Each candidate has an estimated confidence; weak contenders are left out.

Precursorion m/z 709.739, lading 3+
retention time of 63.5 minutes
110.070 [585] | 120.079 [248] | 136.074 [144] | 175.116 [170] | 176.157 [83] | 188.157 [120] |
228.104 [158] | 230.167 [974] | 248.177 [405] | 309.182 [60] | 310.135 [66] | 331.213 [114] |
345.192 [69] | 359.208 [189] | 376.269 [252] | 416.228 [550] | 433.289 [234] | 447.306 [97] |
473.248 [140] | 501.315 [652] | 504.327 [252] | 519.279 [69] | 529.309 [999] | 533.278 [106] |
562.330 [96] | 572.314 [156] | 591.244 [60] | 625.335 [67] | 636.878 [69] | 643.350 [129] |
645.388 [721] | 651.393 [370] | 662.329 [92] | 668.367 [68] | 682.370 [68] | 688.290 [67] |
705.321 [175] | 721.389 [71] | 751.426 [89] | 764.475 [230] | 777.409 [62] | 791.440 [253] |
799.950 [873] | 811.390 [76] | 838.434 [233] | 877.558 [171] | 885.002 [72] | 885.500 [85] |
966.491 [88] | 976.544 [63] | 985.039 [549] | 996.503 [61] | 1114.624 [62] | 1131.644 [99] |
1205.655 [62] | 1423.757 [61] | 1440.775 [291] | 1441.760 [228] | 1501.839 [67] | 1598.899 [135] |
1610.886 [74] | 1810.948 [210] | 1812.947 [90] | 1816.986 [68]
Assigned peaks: 376.269 y1; 433.289 y2; 504.327 y3; 651.393 y4; 764.475 y5; 877.558 y6; 645.388 y9^2; 1501.839 y11; 751.426 y11^2; 1598.899 y12; 799.950 y12^2; 885.002 y14^2; 359.208 b1; 416.228 b2; 529.309 b3; 838.434 b6; 966.491 b7; 682.370 b10^2; 636.878 y9-NH3^2; 791.440 y12-NH3^2; 331.213 a1; 501.315 a3; 310.135 int PPD; 120.079 immonium F; 230.167 whole tag; 885.500 y14^2 M+1
Match: [+229.1629]-EGIPPDQQRLIFAGK[+229.1629] - 99%
Modified residues: a TMT 6/10/11-plex tag on the N-terminus and a TMT 6/10/11-plex tag on K15 | Formula: C91[13C]8H161N23[15N]2O26 | Intensity explained: 61% | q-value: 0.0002 | Precursor neutral mass: 2126.195 Da | Residues the ladder does not order: P5-D6, Q8-R9

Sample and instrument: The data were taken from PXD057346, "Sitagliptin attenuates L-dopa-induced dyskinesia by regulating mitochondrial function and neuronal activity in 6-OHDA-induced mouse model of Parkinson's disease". This one is from Mus musculus. The peptides come from proteins digested with trypsin. Fragmentation by HCD; spectra measured on Orbitrap Exploris 240.